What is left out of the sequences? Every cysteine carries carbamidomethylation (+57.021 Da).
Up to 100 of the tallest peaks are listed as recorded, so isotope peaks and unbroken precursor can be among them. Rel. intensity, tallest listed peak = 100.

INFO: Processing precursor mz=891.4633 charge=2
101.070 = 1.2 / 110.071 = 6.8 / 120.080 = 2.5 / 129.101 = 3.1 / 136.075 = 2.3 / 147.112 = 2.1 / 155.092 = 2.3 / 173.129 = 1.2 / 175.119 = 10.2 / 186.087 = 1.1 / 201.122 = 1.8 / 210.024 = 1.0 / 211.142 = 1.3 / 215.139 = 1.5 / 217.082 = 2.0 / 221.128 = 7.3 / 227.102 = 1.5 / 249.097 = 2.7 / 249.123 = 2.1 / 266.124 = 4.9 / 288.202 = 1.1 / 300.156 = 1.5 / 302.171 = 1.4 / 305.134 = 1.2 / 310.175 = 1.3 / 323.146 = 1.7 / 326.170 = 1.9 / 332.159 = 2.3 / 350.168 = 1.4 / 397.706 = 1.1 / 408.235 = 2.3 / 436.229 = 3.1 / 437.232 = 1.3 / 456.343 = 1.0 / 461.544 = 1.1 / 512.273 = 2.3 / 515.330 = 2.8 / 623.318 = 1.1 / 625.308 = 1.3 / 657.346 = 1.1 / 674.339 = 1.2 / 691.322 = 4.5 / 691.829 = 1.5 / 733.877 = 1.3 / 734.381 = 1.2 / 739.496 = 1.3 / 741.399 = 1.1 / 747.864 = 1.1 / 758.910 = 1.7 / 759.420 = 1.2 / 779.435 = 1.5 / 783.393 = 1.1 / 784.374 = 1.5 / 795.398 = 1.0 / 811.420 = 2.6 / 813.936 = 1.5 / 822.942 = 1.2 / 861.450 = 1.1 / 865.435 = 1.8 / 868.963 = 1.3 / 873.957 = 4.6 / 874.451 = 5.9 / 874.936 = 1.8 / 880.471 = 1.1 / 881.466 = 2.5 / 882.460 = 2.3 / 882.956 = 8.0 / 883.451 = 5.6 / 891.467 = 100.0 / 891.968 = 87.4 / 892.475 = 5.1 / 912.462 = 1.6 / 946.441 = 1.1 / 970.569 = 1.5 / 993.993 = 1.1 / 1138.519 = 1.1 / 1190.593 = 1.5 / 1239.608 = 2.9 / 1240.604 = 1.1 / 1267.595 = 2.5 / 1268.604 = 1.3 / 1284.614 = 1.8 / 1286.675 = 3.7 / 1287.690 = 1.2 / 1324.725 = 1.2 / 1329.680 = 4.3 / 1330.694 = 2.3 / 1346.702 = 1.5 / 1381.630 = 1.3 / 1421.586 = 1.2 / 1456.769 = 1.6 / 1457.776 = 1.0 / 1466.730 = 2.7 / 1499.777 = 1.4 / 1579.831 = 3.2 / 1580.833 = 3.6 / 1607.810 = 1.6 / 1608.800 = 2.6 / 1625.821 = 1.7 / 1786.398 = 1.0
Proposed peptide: HQGLPQEVLNENLLR and a sodium ion in place of a proton (+21.982 Da), position not fixed by the fragments
Est. probability: 0.90
From protein: Alpha-S1-casein (CSN1S1, P02662)
Residues: 23-37
Taxon: Bos taurus
Precursor neutral mass: 1780.912 Da
Annotated peaks:
891.467,precursor²⁺
891.968,precursor²⁺ iso1
175.119,y1
882.956,precursor-NH3²⁺
110.071,Imm-H
883.451,precursor-NH3²⁺ iso1
892.475,precursor²⁺ iso2
266.124,b2
691.322,b12²⁺
1329.680,y11-NH3
436.229,b4
1239.608,a11
515.330,y4
249.097,b2-NH3
1608.800,b14 iso1
1267.595,b11
1330.694,y11-NH3 iso1
408.235,a4
758.910,y13²⁺
323.146,b3
1607.810,b14
813.936,y14-H2O²⁺
970.569,y8
1346.702,y11
691.829,b12²⁺ iso1
1499.777,y13-NH3
437.232,b4 iso1
1381.630,b12
1268.604,b11 iso1
625.308,b11-H2O²⁺
101.070,Imm-Q
305.134,b3-H2O
822.942,y14²⁺
741.399,y6-NH3
1240.604,a11 iso1
747.864,b13²⁺
288.202,y2
795.398,b14-H2O²⁺

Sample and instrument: Sample species: Homo sapiens. Sample conditions: strain: MCF-7; material: cells; health: breast cancer cell line; extract: anti-Flag affinity purification. The peptides result from digestion with trypsin. Spectra from Q Exactive, fragmentation method HCD.